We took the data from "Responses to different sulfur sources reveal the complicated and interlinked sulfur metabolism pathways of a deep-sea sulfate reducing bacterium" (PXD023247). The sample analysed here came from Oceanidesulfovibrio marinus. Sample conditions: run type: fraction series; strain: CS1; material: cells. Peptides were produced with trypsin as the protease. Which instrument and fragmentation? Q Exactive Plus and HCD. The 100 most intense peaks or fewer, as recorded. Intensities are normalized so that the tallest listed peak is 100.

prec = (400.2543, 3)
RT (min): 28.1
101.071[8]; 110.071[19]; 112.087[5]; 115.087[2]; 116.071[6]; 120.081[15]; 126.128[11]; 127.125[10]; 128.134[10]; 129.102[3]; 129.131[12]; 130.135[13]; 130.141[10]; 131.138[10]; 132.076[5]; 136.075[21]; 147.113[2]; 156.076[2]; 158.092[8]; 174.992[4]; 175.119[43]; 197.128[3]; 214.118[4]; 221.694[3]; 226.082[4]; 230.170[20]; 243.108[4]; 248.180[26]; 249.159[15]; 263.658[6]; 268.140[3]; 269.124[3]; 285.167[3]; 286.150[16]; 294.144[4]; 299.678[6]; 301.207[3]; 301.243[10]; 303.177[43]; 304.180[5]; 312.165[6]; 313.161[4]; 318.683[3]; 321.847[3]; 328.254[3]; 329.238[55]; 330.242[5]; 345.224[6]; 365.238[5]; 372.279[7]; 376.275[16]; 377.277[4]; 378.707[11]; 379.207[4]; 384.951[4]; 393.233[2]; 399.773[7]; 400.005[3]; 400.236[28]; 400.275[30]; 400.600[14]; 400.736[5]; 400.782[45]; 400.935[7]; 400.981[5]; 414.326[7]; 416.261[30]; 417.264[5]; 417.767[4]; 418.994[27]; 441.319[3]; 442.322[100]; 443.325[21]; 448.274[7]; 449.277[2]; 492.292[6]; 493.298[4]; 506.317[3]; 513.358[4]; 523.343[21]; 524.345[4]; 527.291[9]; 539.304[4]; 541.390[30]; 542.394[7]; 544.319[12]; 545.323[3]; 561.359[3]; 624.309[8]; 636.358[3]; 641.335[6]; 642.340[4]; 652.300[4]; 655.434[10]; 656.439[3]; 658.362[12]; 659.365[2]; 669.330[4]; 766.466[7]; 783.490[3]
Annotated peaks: 175.119 = y1; 303.177 = y2; 416.261 = y3; 544.319 = y4; 658.362 = y5; 329.238 = b1; 442.322 = b2; 541.390 = b3; 655.434 = b4; 783.490 = b5; 158.092 = y1-NH3; 285.167 = y2-H2O; 286.150 = y2-NH3; 527.291 = y4-NH3; 641.335 = y5-NH3; 766.466 = b5-NH3; 301.243 = a1; 414.326 = a2; 214.118 = int. VN; 243.108 = int. NQ; 101.071 = imm Q; 112.087 = imm R-NH3; 230.170 = cleaved tag; 126.128 = reporter; 127.125 = reporter; 128.134 = reporter; 129.131 = reporter; 130.135 = reporter; 130.141 = reporter; 131.138 = reporter; 304.180 = y2 isotope; 330.242 = b1 isotope; 417.264 = y3 isotope; 443.325 = b2 isotope; 542.394 = b3 isotope; 545.323 = y4 isotope; 642.340 = y5-NH3 isotope; 656.439 = b4 isotope; 659.365 = y5 isotope
Suggested sequence: (+229.16)-VIVNQLQR
Posterior probability: 99%
Modifications: a TMT 6/10/11-plex tag on the N-terminus | Formula: C50[13C]4H96N15[15N]O14 | Matched intensity: 54% | From protein: DNA-directed RNA polymerase subunit beta (rpoB, A0ABX6NLD5) | Location: 142-149